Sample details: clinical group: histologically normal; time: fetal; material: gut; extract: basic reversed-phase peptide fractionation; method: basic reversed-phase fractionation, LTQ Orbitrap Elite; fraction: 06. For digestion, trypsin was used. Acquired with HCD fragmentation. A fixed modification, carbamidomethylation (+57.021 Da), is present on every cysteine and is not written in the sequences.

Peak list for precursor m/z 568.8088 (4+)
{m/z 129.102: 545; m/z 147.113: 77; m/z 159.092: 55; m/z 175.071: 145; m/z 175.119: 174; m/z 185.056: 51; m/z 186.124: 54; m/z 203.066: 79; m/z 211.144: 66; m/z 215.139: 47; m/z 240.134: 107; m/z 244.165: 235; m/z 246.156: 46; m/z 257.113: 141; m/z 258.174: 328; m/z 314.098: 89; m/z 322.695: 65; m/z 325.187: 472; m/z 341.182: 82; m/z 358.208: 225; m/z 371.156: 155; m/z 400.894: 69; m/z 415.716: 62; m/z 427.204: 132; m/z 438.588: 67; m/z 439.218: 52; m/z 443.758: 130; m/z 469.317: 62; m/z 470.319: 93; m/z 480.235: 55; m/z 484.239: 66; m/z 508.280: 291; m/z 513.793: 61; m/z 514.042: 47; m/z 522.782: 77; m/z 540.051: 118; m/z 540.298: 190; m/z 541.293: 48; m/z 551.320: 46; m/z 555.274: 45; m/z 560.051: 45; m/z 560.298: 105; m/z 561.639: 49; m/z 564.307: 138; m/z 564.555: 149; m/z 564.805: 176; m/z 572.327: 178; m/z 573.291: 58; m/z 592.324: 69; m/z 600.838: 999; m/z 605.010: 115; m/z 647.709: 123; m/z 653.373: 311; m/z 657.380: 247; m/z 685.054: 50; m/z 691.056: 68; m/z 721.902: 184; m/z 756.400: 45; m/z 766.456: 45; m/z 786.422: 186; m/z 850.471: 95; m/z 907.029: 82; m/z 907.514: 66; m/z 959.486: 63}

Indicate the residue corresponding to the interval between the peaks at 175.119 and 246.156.
The gap equals 71.037 and corresponds to alanine (A), which has a residue mass of 71.037.

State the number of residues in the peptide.
A total of 19 residues.

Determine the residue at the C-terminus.
Arginine, symbol R.

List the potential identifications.
DSEKLKEEIGKELEELRAR
How sure: very strong, 99%
Next best: none

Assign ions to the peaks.
175.07 = a2, 175.12 = y1, 185.06 = b2-H2O, 186.12 = GK internal, 203.07 = b2, 246.16 = y2, 258.17 = y4++, 314.10 = b3-H2O, 322.70 = y5++, 400.89 = y10+++, 415.72 = b7++, 438.59 = y11+++, 443.76 = y7++, 480.24 = b8++, 508.28 = y8++, 540.05 = y18++++, 540.30 = y18++++ iso1, 555.27 = b5-H2O, 564.31 = prec-H2O++++, 564.56 = prec-NH3++++, 564.81 = prec-NH3++++ iso1, 572.33 = y9++, 573.29 = b5, 592.32 = y10-NH3++, 600.84 = y10++, 605.01 = y15+++, 647.71 = y16+++, 657.38 = y11++, 721.90 = y12++, 756.40 = y6-NH3, 786.42 = y13++, 850.47 = y14++